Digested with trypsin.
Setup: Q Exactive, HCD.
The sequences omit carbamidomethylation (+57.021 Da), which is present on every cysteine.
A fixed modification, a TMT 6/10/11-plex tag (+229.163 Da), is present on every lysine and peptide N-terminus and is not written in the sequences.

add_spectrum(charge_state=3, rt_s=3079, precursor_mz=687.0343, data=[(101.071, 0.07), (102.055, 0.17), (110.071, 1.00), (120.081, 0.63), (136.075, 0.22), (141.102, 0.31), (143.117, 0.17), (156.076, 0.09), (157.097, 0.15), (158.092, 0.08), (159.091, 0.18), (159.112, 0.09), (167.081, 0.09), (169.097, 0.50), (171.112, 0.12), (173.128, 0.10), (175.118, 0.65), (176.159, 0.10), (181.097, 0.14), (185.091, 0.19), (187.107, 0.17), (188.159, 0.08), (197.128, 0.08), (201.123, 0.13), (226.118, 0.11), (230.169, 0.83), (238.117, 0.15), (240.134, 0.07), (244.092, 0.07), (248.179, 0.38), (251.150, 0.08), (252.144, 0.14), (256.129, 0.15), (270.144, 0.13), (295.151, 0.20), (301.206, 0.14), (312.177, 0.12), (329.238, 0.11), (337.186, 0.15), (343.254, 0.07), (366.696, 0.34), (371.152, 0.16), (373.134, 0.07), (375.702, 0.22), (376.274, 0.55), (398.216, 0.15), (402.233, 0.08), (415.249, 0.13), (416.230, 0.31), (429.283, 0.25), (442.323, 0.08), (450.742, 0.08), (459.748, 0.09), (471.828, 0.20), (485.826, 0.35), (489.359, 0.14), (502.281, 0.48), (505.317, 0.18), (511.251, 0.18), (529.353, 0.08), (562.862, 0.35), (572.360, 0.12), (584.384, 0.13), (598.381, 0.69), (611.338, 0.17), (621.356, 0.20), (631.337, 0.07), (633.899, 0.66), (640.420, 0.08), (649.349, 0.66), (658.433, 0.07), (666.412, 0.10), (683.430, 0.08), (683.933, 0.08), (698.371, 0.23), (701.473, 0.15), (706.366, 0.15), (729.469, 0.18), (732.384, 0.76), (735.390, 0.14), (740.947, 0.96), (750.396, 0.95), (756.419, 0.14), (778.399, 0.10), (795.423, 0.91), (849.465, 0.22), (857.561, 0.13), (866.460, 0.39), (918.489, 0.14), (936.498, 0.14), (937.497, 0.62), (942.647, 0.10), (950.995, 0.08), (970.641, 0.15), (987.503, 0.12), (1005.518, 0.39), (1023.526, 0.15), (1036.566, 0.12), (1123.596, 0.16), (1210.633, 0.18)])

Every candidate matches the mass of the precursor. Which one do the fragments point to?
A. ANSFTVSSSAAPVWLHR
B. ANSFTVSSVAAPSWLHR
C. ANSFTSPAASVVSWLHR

B

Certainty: 99%
Identified fragments:
imm H	110.071
b5	750.396
y6	795.423
whole tag	230.169
b5-H2O	732.384
b4	649.349
y1	175.118
imm F	120.081
y8	937.497
internal-AP	169.097
b3	502.281
b8-H2O	1005.518
y7	866.460
internal-AP-CO	141.102
y5	698.371
b6	849.465
a4	621.356
y2-NH3	295.151
internal-PS	185.091
imm W	159.091
y11	1210.633
y4	611.338
internal-VA-CO	143.117
internal-VS	187.107
y10	1123.596
b8	1023.526
internal-APS	256.129
y6²⁺	398.216
internal-PS-CO	157.097
internal-APS-H2O	238.117
b7-H2O	918.489
b1	301.206
b7	936.498
b2	415.249
internal-TV	201.123
internal-VA	171.112
y9	1036.566
y2	312.177
y6-NH3	778.399
internal-TV-CO	173.128
internal-VS-CO	159.112
internal-PS-H2O	167.081
y1-NH3	158.092
internal-LH	251.150
b4-H2O	631.337
internal-AAP	240.134